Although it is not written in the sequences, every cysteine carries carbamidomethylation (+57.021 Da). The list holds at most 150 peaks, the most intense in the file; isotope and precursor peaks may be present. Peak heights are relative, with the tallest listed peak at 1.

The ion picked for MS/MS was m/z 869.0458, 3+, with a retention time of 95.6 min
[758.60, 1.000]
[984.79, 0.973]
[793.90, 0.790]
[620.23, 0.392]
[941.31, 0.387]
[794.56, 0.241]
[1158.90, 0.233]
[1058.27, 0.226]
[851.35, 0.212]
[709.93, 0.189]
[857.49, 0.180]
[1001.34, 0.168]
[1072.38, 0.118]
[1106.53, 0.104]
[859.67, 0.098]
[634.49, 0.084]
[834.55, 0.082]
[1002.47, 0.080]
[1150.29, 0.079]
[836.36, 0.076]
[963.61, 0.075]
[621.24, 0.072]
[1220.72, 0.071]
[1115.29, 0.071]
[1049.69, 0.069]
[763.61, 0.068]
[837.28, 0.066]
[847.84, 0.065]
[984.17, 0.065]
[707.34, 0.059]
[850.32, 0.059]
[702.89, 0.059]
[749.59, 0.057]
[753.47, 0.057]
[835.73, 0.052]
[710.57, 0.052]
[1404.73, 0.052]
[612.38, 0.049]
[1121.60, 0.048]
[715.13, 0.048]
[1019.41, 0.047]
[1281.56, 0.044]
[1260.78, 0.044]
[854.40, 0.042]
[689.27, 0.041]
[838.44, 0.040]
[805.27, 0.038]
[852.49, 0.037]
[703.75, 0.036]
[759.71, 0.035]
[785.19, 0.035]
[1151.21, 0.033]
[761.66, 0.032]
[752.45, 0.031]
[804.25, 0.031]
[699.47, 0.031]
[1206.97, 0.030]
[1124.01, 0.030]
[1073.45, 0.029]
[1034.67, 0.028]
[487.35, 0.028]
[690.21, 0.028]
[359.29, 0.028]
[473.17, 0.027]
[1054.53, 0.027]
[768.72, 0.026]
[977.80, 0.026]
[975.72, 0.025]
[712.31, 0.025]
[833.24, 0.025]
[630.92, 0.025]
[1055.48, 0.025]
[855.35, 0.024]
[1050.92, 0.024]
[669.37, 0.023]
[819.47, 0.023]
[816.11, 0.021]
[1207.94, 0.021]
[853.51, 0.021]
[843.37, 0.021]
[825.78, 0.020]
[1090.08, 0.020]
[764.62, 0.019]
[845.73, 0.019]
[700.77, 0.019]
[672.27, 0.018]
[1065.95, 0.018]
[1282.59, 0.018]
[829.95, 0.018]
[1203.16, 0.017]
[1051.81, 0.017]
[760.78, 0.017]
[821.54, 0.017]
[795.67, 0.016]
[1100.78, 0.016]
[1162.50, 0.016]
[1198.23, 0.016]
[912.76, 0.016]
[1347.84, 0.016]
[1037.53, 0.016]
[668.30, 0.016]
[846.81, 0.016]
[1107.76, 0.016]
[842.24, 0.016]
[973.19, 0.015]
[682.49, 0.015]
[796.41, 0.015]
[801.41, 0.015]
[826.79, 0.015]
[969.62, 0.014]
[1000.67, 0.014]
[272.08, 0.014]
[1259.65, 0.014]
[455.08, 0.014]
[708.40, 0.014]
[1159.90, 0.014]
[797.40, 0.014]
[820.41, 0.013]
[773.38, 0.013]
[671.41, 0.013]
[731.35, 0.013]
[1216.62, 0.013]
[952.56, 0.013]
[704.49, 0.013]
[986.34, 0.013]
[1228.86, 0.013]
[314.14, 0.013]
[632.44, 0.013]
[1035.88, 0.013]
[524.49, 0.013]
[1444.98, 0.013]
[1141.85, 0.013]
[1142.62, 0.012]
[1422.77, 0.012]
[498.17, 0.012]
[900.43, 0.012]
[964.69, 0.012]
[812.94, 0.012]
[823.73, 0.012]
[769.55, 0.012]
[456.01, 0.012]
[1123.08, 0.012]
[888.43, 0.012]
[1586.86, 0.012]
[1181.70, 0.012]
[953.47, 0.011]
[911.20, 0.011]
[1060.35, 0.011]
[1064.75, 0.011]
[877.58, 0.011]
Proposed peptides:
1) ECSNFSFFAPHCSAEAEFQALR: 99%
Molecular formula: C114H161N31O36S2 | Calculated monoisotopic mass: 2604.1162 Da | Mass error: -0.2 ppm | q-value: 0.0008 | Precursor neutral mass: 2604.116 Da | Residues whose order the peaks leave open: E1-C2, S3-N4, A20-R22
Annotated peaks: y4 at 487.35, b5-18 at 620.23, y5 at 634.49, b6-18 at 707.34, b6-18 M+1 at 708.40, y12^2+ at 709.93, y13^2+ at 758.60, y6 at 763.61, y6 M+1 at 764.62, y14^2+ at 793.90, y7 at 834.55, y7 M+1 at 835.73, b7-18 at 854.40, y16^2+ at 941.31, y8 at 963.61, y8 M+1 at 964.69, y17^2+ at 984.79, b8-18 at 1001.34, b8 at 1019.41, y9 at 1034.67, y18^2+ at 1058.27, b9-18 at 1072.38, y10 at 1121.60, b19^2+ at 1124.01, y20^2+ at 1158.90, y11 at 1281.56, y11 M+1 at 1282.59

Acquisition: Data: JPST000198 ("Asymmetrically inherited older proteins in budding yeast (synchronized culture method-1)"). The sample derives from Saccharomyces cerevisiae. Recorded for this sample: material: daughter cells; treatment: alpha-factor synchronization; time: one cell cycle after G1 release; fraction: fraction 5. The protease used was trypsin. These spectra were measured on LTQ Orbitrap. Low-resolution MS/MS; allow 0.5 m/z on fragment masses.